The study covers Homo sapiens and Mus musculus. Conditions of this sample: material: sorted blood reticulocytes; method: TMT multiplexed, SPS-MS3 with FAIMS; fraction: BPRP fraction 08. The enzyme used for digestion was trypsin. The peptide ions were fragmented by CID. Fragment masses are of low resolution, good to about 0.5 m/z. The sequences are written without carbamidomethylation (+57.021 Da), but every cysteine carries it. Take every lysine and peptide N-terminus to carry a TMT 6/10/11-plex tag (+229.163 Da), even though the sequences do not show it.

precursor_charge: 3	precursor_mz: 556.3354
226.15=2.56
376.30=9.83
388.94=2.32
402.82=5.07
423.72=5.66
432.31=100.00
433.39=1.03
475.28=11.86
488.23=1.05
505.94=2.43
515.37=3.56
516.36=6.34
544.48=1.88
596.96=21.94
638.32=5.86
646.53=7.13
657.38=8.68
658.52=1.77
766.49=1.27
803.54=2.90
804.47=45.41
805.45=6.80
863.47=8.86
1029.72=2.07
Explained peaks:
y1+ 376.30
b5++ 402.82
y5++ 432.31
y2+ 475.28
y6++ 505.94
b7++ 515.37
a3+ 516.36
b8++ 596.96
y3+ 638.32
b9++ 646.53
b4+ 657.38
b4+ isotope 658.52
y4+ 766.49
b5+ 804.47
b5+ isotope 805.45
y5+ 863.47
b7+ 1029.72
First choice: TVNLFPQYVK 0.99
Elemental formula: C74[13C]8H129N15[15N]2O19 | Mass error: -1.0 ppm | Explained intensity: 93% | Bond coverage: 6 of 9 | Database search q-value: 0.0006 | Protein: Secernin-3 (Scrn3, Q3TMH2) | Location: 397-406 | Taxon: Mus musculus | Precursor neutral mass: 1665.984 Da | Stretches of unproven order: T1-L4